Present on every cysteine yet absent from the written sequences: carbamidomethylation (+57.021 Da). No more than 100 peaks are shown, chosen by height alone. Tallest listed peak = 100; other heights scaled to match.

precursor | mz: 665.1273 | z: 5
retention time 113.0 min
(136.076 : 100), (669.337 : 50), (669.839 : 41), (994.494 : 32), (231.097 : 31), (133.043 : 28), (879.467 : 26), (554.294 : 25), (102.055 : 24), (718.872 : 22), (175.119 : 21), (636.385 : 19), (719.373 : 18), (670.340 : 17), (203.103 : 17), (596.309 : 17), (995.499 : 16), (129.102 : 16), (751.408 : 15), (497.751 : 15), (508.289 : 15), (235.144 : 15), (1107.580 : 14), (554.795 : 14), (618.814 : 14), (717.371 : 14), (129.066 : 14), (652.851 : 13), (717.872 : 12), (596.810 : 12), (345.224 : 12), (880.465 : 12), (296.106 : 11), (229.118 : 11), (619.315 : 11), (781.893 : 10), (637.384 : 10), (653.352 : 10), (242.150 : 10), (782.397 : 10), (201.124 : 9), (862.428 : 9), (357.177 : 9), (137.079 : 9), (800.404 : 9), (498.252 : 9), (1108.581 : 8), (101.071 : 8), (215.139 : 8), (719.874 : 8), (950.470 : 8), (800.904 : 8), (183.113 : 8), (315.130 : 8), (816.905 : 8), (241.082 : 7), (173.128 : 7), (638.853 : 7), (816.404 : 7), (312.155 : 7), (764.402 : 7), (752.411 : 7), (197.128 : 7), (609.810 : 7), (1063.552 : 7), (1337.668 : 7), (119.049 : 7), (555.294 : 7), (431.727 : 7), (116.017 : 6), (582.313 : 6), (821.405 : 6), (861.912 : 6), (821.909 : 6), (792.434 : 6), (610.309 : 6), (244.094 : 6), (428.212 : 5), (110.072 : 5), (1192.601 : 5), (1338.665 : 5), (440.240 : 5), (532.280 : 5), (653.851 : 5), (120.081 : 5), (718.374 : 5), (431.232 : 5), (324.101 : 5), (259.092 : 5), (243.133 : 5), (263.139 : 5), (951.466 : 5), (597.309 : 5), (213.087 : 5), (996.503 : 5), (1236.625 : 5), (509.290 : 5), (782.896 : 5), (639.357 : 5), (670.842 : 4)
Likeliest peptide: GAIDAKVHSPSGALEECYVTEIDQDKYAVR
How sure: very high
Modified residues: only the fixed ones
Elemental formula: C143H225N39O50S
Calculated mass: 3320.5983 Da
Error: +0.5 ppm
Protein match: Filamin-A (FLNA, P21333)
Residues: 2362-2391
Taxon: Homo sapiens
Labelled peaks: 175.119 y1 | 345.224 y3 | 508.289 y4 | 636.385 y5 | 751.408 y6 | 994.494 y8 | 497.751 y8 2+ | 1107.580 y9 | 554.294 y9 2+ | 1236.625 y10 | 618.814 y10 2+ | 1337.668 y11 | 669.337 y11 2+ | 718.872 y12 2+ | 800.404 y13 2+ | 129.066 b2 | 242.150 b3 | 357.177 b4 | 428.212 b5 | 792.434 b8 | 879.467 b9 | 440.240 b9 2+ | 1063.552 b11 | 532.280 b11 2+ | 596.309 b13 2+ | 652.851 b14 2+ | 717.371 b15 2+ | 781.893 b16 2+ | 861.912 b17 2+ | 609.810 y10-H2O 2+ | 431.232 b9-H2O 2+ | 431.727 b9-NH3 2+ | 101.071 a2 | 173.128 internal-VT-CO | 183.113 internal-VT-H2O | 201.124 internal-VT | 203.103 internal-TE-CO | 213.087 internal-TE-H2O | 215.139 internal-LE-CO | 229.118 internal-ID | 231.097 internal-TE | 235.144 internal-YV-CO | 241.082 internal-EE-H2O | 243.133 internal-LE | 244.094 internal-DQ | 259.092 internal-EE | 263.139 internal-YV | 296.106 internal-CY-CO | 324.101 internal-CY | 102.055 imm(E) | 110.072 imm(H) | 133.043 imm(C(cam)) | 136.076 imm(Y) | 137.079 imm(Y) isotope | 498.252 y8 2+ isotope | 509.290 y4 isotope | 554.795 y9 2+ isotope | 555.294 y9 2+ 2nd isotope | 596.810 b13 2+ isotope | 597.309 b13 2+ 2nd isotope | 610.309 y10-H2O 2+ isotope | 619.315 y10 2+ isotope | 637.384 y5 isotope | 653.352 b14 2+ isotope | 653.851 b14 2+ 2nd isotope | 669.839 y11 2+ isotope | 670.340 y11 2+ 2nd isotope | 670.842 y11 2+ 3rd isotope | 717.872 b15 2+ isotope | 718.374 b15 2+ 2nd isotope | 719.373 y12 2+ isotope | 719.874 y12 2+ 2nd isotope | 752.411 y6 isotope | 782.397 b16 2+ isotope | 782.896 b16 2+ 2nd isotope | 800.904 y13 2+ isotope | 880.465 b9 isotope | 995.499 y8 isotope | 996.503 y8 2nd isotope | 1108.581 y9 isotope | 1338.665 y11 isotope

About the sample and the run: Taxonomy: Homo sapiens. Sample conditions: material: peripheral blood mononuclear cells; treatment: untreated control; extract: cytoplasmic proteins; method: LC-MS/MS, Q Exactive. Digestion enzyme: trypsin. The experiment used HCD for fragmentation.